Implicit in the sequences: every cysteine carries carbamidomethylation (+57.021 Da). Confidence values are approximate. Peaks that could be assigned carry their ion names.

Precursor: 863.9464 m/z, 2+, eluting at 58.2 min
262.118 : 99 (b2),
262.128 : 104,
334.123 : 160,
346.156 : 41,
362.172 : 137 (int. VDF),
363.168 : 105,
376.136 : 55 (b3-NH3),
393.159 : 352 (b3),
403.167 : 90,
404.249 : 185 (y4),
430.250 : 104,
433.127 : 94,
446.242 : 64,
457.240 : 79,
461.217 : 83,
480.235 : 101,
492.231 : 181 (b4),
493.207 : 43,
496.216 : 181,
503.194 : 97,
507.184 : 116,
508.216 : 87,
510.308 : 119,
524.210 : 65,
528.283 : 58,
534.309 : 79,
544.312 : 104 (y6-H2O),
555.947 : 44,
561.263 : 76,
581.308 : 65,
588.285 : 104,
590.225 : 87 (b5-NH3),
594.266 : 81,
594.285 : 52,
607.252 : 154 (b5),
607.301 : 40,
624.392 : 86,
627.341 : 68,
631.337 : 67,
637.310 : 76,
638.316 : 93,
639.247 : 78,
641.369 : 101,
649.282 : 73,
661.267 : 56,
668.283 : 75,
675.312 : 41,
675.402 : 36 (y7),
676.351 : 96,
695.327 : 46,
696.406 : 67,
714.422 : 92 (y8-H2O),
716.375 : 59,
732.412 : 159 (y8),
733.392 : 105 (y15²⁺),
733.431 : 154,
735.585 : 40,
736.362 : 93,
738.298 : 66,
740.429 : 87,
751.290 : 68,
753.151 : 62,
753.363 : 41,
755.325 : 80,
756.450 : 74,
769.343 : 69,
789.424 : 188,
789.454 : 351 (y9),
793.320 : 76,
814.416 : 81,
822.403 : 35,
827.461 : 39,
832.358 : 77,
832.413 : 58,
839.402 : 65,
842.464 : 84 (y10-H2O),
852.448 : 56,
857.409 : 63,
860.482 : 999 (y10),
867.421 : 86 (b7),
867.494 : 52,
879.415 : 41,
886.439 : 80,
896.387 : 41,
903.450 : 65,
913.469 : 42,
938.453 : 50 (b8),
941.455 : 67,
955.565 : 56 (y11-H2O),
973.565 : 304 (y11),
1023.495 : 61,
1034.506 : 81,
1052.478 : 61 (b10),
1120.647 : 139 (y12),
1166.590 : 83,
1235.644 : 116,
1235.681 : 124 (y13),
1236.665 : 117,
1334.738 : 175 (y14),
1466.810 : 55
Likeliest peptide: NFMVDFLAGGLSAAVSK, probability 99%
PTMs: none | Theoretical neutral mass: 1725.8760 Da | Error: +1.3 ppm | Explained intensity: 41% | Bonds covered: 10 of 16 | Observed mass: 1725.878 Da

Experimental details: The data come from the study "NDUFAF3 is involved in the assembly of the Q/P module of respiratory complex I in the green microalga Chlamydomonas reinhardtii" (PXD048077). Origin (species): Chlamydomonas reinhardtii. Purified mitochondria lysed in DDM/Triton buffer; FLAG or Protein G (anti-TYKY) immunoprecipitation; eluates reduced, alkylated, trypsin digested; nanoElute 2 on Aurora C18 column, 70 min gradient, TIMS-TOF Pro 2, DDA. Sample details: material: purified mitochondria; extract: immunoprecipitation eluate. Peptides were generated by digestion with trypsin. The instrument was Q Exactive.